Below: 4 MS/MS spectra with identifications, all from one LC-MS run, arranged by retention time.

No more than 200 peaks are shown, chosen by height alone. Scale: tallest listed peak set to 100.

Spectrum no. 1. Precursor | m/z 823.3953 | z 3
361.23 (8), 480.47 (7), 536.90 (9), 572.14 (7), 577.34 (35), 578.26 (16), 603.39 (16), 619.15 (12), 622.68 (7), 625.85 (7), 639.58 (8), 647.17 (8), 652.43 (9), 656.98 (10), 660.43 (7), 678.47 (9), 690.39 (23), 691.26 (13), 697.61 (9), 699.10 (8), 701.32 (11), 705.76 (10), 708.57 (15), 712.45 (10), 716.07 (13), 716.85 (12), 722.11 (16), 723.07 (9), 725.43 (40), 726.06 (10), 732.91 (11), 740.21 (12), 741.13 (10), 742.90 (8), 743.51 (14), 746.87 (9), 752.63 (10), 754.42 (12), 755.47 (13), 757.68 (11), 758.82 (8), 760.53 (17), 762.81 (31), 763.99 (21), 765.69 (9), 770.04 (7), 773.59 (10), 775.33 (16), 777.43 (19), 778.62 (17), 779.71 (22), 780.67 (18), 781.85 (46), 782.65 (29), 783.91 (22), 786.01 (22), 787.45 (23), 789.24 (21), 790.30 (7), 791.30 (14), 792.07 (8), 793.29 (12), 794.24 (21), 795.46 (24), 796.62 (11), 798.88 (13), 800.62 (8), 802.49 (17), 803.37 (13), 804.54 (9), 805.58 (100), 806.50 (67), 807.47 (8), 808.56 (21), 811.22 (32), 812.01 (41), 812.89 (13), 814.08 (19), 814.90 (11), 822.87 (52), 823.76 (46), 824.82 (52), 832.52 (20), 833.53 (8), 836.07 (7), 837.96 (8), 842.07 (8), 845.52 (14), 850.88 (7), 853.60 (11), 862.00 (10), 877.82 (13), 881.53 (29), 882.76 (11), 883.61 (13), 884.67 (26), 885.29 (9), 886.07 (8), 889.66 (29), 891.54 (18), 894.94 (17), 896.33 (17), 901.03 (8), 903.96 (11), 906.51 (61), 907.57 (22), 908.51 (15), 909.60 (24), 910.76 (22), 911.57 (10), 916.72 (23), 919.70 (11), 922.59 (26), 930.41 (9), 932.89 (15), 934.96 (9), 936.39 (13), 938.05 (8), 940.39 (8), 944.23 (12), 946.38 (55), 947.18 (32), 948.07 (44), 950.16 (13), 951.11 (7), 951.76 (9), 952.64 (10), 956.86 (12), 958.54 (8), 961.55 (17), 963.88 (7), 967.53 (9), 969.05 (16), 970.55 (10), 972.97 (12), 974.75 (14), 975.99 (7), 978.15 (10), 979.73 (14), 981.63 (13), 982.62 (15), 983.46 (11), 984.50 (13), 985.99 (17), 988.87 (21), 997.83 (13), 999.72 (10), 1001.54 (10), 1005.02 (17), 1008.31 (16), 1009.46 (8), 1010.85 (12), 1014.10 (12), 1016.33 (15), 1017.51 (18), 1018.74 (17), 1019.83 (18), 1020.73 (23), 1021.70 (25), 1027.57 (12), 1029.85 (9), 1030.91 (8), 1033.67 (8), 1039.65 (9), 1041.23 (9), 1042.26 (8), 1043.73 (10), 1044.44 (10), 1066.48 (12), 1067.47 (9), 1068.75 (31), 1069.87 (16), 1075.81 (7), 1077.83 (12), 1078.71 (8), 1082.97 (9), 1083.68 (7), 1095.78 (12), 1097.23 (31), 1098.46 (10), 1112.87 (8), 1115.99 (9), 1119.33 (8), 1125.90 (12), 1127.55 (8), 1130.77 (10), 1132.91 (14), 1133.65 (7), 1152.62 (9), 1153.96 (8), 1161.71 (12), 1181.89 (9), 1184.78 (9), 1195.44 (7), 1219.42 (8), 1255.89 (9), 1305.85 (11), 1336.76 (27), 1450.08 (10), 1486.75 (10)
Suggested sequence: TDVIEEENDYQLITDLPGFEK
Estimated confidence: 0.90
Error: -0.1 ppm
Share of listed intensity explained: 21%
Fragment matches:
480.47 y4
577.34 y5
690.39 y6
805.58 y7
906.51 y8
712.45 y12++
770.04 y13++
891.54 y15++
1020.73 y17++
930.41 b8
1336.76 b11
725.43 b12++
781.85 b13++
832.52 b14++
946.38 b16++
1097.23 b19++
1161.71 b20++
578.26 y5 13C
691.26 y6 13C
806.50 y7 13C
907.57 y8 13C

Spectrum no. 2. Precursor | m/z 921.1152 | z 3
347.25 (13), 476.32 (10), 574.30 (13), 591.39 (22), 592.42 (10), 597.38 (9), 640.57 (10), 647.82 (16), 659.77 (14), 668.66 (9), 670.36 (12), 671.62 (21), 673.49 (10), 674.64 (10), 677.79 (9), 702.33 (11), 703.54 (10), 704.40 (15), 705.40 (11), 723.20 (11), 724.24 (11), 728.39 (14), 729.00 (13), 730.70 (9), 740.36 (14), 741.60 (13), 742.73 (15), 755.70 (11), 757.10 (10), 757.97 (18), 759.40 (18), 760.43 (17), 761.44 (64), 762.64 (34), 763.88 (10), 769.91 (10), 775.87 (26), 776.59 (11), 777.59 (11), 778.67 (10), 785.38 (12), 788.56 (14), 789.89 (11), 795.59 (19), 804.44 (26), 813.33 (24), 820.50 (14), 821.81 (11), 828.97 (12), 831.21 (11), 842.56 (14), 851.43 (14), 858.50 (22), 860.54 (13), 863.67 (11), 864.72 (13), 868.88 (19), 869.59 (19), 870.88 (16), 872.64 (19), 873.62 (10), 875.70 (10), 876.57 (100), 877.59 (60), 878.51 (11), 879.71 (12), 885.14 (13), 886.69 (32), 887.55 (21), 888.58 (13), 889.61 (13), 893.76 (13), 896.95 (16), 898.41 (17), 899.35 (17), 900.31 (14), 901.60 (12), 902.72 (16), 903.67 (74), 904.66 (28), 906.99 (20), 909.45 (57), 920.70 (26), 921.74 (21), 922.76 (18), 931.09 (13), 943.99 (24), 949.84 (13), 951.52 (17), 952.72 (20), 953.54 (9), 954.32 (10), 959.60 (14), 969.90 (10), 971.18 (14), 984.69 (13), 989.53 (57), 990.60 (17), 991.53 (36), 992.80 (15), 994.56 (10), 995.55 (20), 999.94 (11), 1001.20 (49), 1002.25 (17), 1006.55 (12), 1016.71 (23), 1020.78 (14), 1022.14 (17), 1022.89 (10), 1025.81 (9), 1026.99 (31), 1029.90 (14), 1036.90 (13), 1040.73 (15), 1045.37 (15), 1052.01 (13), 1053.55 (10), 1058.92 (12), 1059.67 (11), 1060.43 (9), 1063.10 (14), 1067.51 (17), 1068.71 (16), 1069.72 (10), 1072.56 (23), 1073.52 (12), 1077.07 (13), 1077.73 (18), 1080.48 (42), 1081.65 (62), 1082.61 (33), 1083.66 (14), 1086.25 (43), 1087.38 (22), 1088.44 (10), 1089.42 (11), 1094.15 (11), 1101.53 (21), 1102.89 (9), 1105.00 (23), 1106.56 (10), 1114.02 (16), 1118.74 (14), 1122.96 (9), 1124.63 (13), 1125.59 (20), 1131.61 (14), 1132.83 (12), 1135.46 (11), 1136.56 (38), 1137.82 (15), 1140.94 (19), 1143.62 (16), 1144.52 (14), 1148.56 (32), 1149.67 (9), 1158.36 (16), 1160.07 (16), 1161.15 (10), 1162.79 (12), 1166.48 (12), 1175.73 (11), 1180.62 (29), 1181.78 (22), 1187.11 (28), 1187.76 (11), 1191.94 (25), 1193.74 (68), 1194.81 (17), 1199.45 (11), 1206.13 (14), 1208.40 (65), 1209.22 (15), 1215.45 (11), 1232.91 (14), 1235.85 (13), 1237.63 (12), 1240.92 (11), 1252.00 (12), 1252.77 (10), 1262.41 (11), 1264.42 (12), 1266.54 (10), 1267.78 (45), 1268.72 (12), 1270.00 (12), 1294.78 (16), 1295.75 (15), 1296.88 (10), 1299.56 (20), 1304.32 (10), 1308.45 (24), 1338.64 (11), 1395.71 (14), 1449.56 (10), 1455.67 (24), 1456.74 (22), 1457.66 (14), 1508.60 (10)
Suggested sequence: ELADKYGVDIMTMTGFLDGIDESLK
Estimated confidence: 0.99
Error: -0.0 ppm
Share of listed intensity explained: 18%
Fragment matches:
347.25 y3
476.32 y4
591.39 y5
704.40 y6
761.44 y7
989.53 y9
1136.56 y10
1193.74 y11
1294.78 y12
991.53 b9
1001.20 b18++
1086.25 b20++
1143.62 b21++
1208.40 b22++
876.57 y8 or b8
592.42 y5 13C
990.60 y9 13C
1194.81 y11 13C
1295.75 y12 13C

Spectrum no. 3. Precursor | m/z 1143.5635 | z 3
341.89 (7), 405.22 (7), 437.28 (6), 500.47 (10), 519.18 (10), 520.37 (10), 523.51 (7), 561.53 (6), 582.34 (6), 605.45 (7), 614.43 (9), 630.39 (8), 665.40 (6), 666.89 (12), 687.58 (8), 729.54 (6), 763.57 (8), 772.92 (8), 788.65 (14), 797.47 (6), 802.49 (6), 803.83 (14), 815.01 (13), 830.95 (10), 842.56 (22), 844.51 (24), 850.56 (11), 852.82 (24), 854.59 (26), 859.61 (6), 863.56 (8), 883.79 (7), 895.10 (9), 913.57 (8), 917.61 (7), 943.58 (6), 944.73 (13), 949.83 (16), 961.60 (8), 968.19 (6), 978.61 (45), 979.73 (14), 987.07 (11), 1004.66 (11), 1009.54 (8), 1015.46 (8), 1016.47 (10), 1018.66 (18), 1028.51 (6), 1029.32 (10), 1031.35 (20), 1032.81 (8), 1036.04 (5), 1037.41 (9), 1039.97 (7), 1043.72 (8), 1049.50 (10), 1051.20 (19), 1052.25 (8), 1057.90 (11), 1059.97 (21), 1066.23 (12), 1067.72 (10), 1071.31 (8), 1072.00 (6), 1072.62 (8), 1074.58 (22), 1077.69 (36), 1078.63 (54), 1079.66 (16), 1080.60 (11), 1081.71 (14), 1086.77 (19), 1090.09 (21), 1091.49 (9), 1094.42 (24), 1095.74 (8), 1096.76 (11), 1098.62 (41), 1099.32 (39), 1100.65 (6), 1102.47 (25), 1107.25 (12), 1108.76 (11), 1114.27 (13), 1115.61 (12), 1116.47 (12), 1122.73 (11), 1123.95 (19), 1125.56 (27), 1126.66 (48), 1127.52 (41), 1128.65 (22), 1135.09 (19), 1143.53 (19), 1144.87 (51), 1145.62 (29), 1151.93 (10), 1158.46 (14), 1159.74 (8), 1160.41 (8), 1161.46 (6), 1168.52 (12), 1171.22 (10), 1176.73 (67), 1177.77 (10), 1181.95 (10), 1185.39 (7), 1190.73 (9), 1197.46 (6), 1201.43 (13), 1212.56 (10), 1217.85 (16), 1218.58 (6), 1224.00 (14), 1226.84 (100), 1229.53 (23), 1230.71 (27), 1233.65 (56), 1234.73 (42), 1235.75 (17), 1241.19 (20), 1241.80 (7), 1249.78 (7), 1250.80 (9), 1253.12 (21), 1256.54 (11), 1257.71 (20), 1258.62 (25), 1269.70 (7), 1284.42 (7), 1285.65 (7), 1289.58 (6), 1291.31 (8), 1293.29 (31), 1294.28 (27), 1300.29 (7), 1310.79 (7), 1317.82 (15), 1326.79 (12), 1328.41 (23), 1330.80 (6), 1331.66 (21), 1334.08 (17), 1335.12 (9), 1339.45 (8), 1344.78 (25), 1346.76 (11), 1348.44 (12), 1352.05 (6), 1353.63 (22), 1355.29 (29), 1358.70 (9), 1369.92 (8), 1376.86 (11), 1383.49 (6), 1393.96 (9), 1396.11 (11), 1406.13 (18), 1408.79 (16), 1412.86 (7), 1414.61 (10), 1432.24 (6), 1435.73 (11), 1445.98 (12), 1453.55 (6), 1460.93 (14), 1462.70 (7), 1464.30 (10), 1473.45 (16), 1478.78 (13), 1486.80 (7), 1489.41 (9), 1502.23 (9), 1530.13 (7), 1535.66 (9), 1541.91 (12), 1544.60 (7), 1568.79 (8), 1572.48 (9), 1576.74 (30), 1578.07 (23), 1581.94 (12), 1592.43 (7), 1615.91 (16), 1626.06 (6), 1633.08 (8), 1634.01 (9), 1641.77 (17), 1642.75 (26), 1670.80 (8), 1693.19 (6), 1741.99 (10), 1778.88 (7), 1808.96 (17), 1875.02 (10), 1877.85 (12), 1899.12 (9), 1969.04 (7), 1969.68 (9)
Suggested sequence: LIMNSDAVSYYATFDNYQVGVVQANYIIEK
Estimated confidence: 0.90
Error: +1.2 ppm
Share of listed intensity explained: 19%
Fragment matches:
665.40 y5
850.56 y7
978.61 y8
1077.69 y9
1176.73 y10
1233.65 y11
1460.93 y13
1051.20 y18++
1086.77 y19++
1249.78 y21++
1293.29 y22++
1435.73 y25++
844.51 b8
1257.71 b11
1576.74 b14
1969.04 b17
1098.62 b19++
1464.30 b26++
1641.77 b29++
961.60 y8-NH3
979.73 y8 13C
1177.77 y10 13C
1234.73 y11 13C

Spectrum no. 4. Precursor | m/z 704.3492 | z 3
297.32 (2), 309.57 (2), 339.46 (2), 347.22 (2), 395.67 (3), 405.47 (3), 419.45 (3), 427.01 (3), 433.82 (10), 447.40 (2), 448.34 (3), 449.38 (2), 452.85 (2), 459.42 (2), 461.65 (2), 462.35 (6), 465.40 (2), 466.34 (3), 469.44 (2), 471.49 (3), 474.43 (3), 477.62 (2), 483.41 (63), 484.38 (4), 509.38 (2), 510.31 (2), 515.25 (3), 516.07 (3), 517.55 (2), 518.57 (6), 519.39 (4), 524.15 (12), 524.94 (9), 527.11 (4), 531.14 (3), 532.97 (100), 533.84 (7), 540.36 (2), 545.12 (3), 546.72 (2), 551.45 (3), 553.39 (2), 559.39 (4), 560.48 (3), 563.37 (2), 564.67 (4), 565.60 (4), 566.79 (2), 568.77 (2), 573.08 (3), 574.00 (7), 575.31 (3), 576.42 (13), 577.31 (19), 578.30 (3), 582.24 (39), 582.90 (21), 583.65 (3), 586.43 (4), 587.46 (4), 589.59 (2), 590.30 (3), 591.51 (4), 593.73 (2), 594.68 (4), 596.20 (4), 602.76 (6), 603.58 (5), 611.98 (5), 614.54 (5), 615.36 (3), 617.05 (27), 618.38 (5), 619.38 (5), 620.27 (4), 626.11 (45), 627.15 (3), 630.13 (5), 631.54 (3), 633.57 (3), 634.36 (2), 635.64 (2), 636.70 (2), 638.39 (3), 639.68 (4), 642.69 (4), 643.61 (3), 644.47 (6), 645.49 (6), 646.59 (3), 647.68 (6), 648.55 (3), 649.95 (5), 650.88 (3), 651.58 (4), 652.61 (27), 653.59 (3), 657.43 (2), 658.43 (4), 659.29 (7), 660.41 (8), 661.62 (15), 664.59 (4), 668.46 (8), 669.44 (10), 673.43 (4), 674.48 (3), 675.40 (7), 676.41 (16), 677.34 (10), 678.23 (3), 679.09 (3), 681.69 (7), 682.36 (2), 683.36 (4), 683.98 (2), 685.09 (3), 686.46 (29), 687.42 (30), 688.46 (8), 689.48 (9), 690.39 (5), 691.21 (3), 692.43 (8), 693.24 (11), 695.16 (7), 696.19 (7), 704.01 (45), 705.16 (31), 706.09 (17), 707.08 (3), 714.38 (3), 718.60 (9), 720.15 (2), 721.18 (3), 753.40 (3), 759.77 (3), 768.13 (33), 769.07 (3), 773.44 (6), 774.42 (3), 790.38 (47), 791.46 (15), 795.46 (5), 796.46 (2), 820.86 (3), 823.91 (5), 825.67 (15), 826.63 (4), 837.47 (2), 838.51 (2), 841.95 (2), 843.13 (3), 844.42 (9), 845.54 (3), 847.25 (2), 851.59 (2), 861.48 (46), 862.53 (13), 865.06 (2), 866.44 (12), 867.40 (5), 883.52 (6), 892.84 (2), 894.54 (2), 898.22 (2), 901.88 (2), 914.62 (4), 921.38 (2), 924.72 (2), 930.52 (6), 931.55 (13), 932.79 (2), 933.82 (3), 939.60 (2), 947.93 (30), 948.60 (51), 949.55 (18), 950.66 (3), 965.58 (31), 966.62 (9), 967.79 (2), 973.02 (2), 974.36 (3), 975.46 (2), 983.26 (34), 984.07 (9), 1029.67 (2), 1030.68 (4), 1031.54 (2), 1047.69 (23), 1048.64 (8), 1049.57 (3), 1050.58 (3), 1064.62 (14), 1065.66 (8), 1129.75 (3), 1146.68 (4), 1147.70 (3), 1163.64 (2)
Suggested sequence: M(ox)NKYELAVVVSANVDDEAK
Estimated confidence: 0.99
Error: +0.3 ppm
Share of listed intensity explained: 49%
Fragment matches:
462.35 y4
577.31 y5
676.41 y6
790.38 y7
861.48 y8
948.60 y9
553.39 b4
682.36 b5
795.46 b6
866.44 b7
433.82 b7++
965.58 b8
483.41 b8++
1064.62 b9
532.97 b9++
1163.64 b10
582.24 b10++
626.11 b11++
661.62 b12++
718.60 b13++
768.13 b14++
825.67 b15++
947.93 b17++
983.26 b18++
844.42 y8-NH3
617.05 b11-H2O++
652.61 b12-H2O++
578.30 y5 13C
791.46 y7 13C
796.46 b6 13C
845.54 y8-NH3 13C
862.53 y8 13C
867.40 b7 13C
949.55 y9 13C
966.62 b8 13C
1065.66 b9 13C

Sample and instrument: For digestion, trypsin was used. Fragmentation by CID. Fragment masses are of low resolution, good to about 0.5 m/z.